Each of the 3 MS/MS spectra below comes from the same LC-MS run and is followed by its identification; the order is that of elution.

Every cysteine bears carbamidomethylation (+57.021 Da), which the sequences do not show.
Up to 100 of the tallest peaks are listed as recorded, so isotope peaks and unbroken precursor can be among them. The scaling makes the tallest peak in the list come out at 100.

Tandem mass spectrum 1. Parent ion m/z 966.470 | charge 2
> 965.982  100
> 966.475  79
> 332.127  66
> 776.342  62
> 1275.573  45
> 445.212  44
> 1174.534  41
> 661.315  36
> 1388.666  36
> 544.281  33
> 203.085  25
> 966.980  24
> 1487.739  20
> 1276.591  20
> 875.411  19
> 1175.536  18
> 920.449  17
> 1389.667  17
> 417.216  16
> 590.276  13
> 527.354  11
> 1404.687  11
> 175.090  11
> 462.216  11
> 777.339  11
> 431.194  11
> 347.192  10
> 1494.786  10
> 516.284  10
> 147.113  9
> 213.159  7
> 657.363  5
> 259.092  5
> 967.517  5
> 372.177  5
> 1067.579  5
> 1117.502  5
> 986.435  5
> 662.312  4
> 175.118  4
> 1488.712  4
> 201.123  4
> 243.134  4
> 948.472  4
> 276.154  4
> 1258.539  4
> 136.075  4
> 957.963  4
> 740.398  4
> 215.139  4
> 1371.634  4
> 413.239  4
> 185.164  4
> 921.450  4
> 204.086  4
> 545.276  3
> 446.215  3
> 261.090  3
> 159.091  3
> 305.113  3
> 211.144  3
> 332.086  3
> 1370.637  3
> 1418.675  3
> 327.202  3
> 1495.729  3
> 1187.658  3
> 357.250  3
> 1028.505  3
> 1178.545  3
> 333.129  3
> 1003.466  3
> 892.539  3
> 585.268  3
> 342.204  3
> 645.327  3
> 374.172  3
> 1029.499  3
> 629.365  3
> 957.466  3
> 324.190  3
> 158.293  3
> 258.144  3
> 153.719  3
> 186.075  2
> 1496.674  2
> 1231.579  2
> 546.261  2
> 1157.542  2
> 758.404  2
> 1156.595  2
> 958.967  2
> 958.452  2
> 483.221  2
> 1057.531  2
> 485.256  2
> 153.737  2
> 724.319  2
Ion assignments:
ion	m/z
y1	147.113
y2	276.154
y3	347.192
y4	462.216
y5	590.276
y6	661.315
y7	776.342
y8	875.411
y9	1003.466
y10	1117.502
y11	1174.534
y12	1275.573
y13	1388.666
y14	1487.739
b2	203.085
b3	332.127
b4	445.212
b5	544.281
b6	657.363
b7	758.404
b10	1057.531
b11	1156.595
y2-H2O	258.144
y9-NH3	986.435
y12-NH3	1258.539
y13-H2O	1370.637
y13-NH3	1371.634
b7-H2O	740.398
a2	175.090
a4	417.216
a5	516.284
a6	629.365
parent-H2O^2	957.466
parent-NH3^2	957.963
parent^2	966.475
internal IV-CO	185.164
internal IV	213.159
internal LT	215.139
internal EI	243.134
internal ME	261.090
internal EIV-H2O	324.190
internal EIV	342.204
internal MEI	374.172
b2 isotope	204.086
b3 isotope	333.129
b4 isotope	446.215
y7 isotope	777.339
parent^2 isotope	966.980
y11 isotope	1175.536
y13 isotope	1389.667
Putative peptide: AMEIVLTGNQVN[+0.9840]AQDAEK [99%]
Calculated mass: 1930.9306 Da | Species: Psylliodes chrysocephalus

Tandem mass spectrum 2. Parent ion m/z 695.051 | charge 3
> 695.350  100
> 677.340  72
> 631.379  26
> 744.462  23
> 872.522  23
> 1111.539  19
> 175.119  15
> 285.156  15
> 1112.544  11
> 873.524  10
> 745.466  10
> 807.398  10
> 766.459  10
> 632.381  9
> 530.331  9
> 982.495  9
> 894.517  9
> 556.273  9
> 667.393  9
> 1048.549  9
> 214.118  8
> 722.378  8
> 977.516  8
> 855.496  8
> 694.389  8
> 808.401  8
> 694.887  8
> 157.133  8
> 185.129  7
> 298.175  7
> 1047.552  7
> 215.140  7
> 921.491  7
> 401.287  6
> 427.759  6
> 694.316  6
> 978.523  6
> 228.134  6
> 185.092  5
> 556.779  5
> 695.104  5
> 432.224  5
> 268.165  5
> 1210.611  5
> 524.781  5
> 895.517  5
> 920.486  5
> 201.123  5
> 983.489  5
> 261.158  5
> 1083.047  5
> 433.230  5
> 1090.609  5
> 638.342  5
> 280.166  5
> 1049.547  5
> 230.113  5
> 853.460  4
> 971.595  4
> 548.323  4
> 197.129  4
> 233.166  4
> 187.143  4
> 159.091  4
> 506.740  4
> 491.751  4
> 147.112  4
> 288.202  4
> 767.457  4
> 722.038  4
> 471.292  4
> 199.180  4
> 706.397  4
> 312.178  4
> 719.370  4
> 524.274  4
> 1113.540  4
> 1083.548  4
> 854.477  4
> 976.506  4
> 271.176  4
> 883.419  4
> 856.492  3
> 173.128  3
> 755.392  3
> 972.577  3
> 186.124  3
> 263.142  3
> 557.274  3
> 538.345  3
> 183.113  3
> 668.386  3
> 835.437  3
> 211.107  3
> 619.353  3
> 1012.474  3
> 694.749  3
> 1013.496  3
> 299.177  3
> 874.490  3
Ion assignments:
ion	m/z
y1	175.119
y2	288.202
y3	401.287
y4	530.331
y5	631.379
y6	744.462
y7	872.522
y8	971.595
b2	197.129
b3	298.175
b5	548.323
b6	619.353
b7	706.397
b8	853.460
b9	982.495
b9^2	491.751
b10	1111.539
b10^2	556.273
b11	1210.611
y2-NH3	271.176
y7-NH3	855.496
y7-H2O^2	427.759
b3-H2O	280.166
b8-H2O	835.437
a10	1083.548
b3 isotope	299.177
b10^2 isotope	556.779
y5 isotope	632.381
y6 isotope	745.466
y7-NH3 isotope	856.492
y7 isotope	873.524
b10 isotope	1112.544
b10 2nd isotope	1113.540
Putative peptide: VPTHIASFEEVQLTELIR isolated at M+1 [99%]
Calculated mass: 2081.1157 Da | Species: Psylliodes chrysocephalus

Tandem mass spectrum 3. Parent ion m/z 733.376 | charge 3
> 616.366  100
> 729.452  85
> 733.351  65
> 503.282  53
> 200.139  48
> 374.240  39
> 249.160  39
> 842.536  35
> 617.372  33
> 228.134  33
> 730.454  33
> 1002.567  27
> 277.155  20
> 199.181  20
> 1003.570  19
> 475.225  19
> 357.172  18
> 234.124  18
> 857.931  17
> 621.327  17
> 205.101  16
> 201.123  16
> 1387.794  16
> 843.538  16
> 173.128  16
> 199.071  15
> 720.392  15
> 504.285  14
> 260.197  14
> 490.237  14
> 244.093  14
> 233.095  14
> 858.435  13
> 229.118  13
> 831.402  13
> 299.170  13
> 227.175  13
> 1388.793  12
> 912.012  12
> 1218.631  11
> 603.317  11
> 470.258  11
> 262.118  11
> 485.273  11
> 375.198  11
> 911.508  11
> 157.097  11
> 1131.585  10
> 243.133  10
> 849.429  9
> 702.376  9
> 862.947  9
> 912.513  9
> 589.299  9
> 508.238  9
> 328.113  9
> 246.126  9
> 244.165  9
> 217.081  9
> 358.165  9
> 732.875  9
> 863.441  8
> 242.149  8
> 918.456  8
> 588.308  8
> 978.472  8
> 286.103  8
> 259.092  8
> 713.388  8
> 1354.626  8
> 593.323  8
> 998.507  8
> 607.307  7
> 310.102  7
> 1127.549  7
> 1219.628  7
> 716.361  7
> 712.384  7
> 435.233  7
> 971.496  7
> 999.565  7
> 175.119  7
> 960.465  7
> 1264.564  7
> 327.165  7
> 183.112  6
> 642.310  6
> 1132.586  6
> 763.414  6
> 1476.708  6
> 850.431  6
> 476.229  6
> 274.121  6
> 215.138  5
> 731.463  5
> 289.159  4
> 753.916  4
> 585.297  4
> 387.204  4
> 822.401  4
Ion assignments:
ion	m/z
y2	260.197
y3	374.240
y4	503.282
y5	616.366
y6	729.452
y7	842.536
y8	1002.567
y10	1218.631
b2	277.155
b5	508.238
b6	621.327
b7	720.392
b8	849.429
b9	978.472
y4-H2O	485.273
b6-H2O	603.317
b7-H2O	702.376
b9-H2O	960.465
a2	249.160
internal SI-CO	173.128
internal SI-H2O	183.112
internal ES-H2O	199.071
internal LI-CO	199.181
internal NL-CO	200.139
internal SI	201.123
internal LE-CO	215.138
internal ES	217.081
internal LI	227.175
internal NL	228.134
internal VE	229.118
internal LE	243.133
internal EN	244.093
internal CL-CO	246.126
internal EE	259.092
internal CL	274.121
internal CLI	387.204
internal ILEN	470.258
y4 isotope	504.285
y5 isotope	617.372
y6 isotope	730.454
y6 2nd isotope	731.463
y7 isotope	843.538
b8 isotope	850.431
y8 isotope	1003.570
y10 isotope	1219.628
Putative peptide: IYGSSIVEESECLILENLK isolated at M+2 [99%]
Calculated mass: 2195.1032 Da | Species: Psylliodes chrysocephalus

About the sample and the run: Species: Psylliodes chrysocephalus. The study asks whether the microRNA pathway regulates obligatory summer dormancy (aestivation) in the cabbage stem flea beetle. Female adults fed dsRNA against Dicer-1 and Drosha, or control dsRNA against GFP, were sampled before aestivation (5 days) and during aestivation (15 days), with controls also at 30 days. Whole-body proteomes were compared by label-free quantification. The sample: material: whole body, adult females (pool of 4). Peptides were generated by digestion with trypsin. The instrument was Q Exactive, and the fragmentation method was HCD.